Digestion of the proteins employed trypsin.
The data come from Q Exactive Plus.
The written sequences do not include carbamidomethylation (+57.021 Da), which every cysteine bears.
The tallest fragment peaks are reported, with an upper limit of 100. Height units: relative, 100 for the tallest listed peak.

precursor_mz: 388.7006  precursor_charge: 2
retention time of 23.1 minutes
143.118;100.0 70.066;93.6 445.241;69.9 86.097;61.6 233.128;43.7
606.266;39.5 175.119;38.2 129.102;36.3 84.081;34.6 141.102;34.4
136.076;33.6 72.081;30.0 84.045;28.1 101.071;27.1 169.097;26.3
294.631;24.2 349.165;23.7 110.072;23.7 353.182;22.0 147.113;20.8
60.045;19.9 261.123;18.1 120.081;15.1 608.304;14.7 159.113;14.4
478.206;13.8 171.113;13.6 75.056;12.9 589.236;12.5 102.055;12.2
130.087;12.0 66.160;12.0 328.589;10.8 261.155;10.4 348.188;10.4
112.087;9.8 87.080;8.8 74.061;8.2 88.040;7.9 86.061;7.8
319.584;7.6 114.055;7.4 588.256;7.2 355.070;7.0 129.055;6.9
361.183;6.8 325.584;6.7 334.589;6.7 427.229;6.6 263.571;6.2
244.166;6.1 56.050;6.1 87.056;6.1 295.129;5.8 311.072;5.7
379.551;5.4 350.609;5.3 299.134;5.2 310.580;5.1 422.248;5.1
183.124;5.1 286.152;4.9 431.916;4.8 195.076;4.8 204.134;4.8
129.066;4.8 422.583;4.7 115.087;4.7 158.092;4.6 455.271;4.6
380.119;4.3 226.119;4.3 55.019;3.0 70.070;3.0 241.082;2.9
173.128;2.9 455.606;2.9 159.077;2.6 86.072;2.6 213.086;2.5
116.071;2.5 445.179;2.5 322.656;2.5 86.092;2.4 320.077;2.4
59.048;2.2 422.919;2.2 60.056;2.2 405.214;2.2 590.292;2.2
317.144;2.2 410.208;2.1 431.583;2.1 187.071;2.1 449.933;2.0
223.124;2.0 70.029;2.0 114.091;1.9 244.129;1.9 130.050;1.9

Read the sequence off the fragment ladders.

The neutral mass is 775.387 Da for the 2+ precursor at m/z 388.7006.

From the C-terminus, the y series, with water plus one proton (19.018) as its origin:
y1 147.113: +128.095 = K
y2 261.155: +114.042 = N
y3 348.188: +87.033 = S
y4 445.241: +97.053 = P
y5 608.304: +163.063 = Y
From the last y ion to the whole peptide (MH+): 168.09 = a gap that fits A + P (order open)

Combined: (168.09 Da)YPSNK. These steps give only the mass of each gap.

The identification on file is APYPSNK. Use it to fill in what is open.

The gap of 168.09 is AP, calculated 168.090.
Its calculated mass is 775.386 Da, and the precursor gives 775.387.

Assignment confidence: firm
Identified fragments:
147.113 y1 +K
261.155 y2 +N
348.188 y3 +S
445.241 y4 +P
223.124 y4^2
608.304 y5 +Y
353.182 y6^2 +P
169.097 b2 +AP
129.102 y1-H2O
130.087 y1-NH3
244.129 y2-NH3
427.229 y4-H2O
590.292 y5-H2O
141.102 a2
299.134 int PSN
60.045 immonium S
70.066 immonium P
84.081 immonium K-NH3
87.056 immonium N
136.076 immonium Y